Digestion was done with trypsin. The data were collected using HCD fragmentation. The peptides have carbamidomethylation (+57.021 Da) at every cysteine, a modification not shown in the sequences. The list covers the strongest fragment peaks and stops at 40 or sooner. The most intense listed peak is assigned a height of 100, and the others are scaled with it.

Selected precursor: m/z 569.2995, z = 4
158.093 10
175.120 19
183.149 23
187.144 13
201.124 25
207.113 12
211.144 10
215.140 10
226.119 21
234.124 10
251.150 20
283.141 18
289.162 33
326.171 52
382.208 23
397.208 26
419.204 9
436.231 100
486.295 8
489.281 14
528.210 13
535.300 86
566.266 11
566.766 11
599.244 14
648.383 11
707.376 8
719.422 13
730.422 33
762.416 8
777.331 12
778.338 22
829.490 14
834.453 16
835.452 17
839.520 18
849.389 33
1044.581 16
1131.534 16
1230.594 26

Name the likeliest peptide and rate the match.
IHPDWEAPQGVPIDAIVFGGR
Estimated probability: 99%

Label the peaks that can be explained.
y1-NH3 (158.093) | y1 (175.120) | PI-CO internal (183.149) | PI internal (211.144) | PQ internal (226.119) | b2 (251.150) | PQG internal (283.141) | y3 (289.162) | PID internal (326.171) | PQGV internal (382.208) | PIDA internal (397.208) | y4-NH3 (419.204) | y4 (436.231) | PDWE internal (528.210) | y5 (535.300) | b10++ (566.266) | b10++ M+1 (566.766) | PDWEA internal (599.244) | y6 (648.383) | y7 (719.422) | y8 (834.453) | y8 M+1 (835.452) | b7 (849.389) | y10 (1044.581) | b10 (1131.534) | b11 (1230.594)